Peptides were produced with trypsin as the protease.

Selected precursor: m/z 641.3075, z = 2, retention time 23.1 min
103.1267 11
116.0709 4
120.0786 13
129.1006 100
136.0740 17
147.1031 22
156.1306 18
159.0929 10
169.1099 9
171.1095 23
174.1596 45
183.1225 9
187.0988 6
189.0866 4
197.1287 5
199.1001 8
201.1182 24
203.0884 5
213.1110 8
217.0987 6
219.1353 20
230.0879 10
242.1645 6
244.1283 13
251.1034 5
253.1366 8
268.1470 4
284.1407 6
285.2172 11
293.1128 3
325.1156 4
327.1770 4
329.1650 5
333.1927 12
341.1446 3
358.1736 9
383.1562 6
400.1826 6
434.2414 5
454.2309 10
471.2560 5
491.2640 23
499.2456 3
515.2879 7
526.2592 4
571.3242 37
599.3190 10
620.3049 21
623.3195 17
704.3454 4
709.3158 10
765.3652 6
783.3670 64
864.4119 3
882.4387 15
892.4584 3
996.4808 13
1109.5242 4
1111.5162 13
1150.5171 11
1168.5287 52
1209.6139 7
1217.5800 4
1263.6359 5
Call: IGDNVYEGTWK [99%]
Modifications: none
Formula: C58H84N14O19
Precursor error: -2.5 ppm
Matched intensity: 34%
Bonds covered: 9 of 10
Order taken from the database: W10-K11
Fragment matches: 783.3670 [y6], 1168.5287 [y10], 491.2640 [y4], 620.3049 [y5], 136.0740 [Imm-Y], 882.4387 [y7], 996.4808 [y8], 1111.5162 [y9], 333.1927 [y2], 1150.5171 [y10-18], 159.0929 [Imm-W], 383.1562 [b4-17], 400.1826 [b4], 765.3652 [y6-18], 471.2560 [a5], 434.2414 [y3], 499.2456 [b5]